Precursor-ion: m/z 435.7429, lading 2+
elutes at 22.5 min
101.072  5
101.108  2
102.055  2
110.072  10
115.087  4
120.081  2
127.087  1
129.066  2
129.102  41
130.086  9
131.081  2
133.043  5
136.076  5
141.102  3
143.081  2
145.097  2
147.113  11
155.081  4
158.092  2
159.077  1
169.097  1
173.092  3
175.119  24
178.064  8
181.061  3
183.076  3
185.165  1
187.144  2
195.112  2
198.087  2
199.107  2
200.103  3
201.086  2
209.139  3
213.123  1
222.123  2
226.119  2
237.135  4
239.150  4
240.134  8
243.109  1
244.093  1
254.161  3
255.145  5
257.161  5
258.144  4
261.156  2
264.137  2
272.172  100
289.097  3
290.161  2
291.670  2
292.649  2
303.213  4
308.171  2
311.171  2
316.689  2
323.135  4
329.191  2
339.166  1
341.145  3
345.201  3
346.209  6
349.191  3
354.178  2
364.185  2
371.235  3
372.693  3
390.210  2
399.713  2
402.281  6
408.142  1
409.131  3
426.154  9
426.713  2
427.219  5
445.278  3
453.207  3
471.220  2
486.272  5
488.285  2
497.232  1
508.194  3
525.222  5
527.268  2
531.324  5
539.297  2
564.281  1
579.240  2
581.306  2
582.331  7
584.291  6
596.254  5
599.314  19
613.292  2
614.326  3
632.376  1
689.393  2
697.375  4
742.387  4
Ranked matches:
1. KQNLDPR [90%]
Modifications: none
Chemical formula: C36H63N13O12
Mass error: -0.8 ppm
Explained intensity: 39%
From protein: Sodium-coupled monocarboxylate transporter 1 (Slc5a8, Q8BYF6)
Protein's organism: Mus musculus
Neutral mass: 869.471 Da
Order not shown by the fragments: N3-D5
Marked peaks: 175.119 y1, 272.172 y2, 614.326 y5, 742.387 y6, 257.161 b2, 599.314 b5, 158.092 y1-NH3, 254.161 y2-H2O, 255.145 y2-NH3, 239.150 b2-H2O, 240.134 b2-NH3, 354.178 b3-NH3, 581.306 b5-H2O, 101.108 a1, 471.220 QNLD internal, 101.072 immonium Q

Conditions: Taxonomy: Mus musculus. Protease used: trypsin.